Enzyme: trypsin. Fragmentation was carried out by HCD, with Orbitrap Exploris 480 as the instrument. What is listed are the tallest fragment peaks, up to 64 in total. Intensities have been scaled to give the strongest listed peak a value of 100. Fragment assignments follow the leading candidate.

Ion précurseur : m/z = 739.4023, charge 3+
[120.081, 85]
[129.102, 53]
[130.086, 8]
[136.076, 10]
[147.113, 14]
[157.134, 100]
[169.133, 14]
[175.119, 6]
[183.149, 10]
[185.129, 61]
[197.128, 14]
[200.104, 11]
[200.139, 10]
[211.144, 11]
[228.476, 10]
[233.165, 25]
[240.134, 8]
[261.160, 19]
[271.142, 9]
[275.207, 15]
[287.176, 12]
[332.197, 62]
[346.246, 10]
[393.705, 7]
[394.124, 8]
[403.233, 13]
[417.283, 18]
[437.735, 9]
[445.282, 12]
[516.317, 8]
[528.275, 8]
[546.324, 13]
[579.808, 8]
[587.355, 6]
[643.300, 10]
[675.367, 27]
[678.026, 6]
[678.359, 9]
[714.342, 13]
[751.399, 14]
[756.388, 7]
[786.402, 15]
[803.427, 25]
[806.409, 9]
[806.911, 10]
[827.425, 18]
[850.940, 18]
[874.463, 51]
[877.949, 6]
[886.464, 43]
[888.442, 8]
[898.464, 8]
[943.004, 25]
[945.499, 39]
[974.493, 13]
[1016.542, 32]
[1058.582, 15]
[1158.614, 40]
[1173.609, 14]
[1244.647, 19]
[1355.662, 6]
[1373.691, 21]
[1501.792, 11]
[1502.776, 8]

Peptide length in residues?
The peptide is 21 residues long.

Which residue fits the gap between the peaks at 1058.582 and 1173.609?
The match is aspartate (D): gap 115.027, residue mass 115.027.

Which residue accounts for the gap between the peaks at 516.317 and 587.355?
The difference is 71.038, which corresponds to alanine (A), residue mass 71.037.

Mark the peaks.
* 147.113 = y1+
* 275.207 = y2+
* 346.246 = y3+
* 417.283 = y4+
* 546.324 = y5+
* 675.367 = y6+
* 803.427 = y7+
* 874.463 = y8+
* 437.735 = y8++
* 945.499 = y9+
* 1058.582 = y10+
* 1173.609 = y11+
* 1244.647 = y12+
* 1373.691 = y13+
* 1501.792 = y14+
* 751.399 = y14++
* 850.940 = y16++
* 886.464 = y17++
* 943.004 = y18++
* 1016.542 = y19++
* 678.026 = y19+++
* 185.129 = b2+
* 332.197 = b3+
* 445.282 = b4+
* 516.317 = b5+
* 587.355 = b6+
* 1158.614 = b11+
* 579.808 = b11++
* 129.102 = y1-H2O+
* 130.086 = y1-NH3+
* 786.402 = y7-NH3+
* 393.705 = y7-NH3++
* 806.911 = y15-NH3++
* 877.949 = y17-NH3++
* 827.425 = b16-NH3++
* 157.134 = a2+
* 200.104 = int(AQ)
* 200.139 = int(AK)
* 233.165 = int(IF-CO)
* 261.160 = int(IF)
* 271.142 = int(AAQ)
* 403.233 = int(FLAA)
* 120.081 = imm(F)
* 678.359 = y19+++ isotope

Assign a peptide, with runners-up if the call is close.
AIFLAAQKEADLAAQEEAAKK, 99%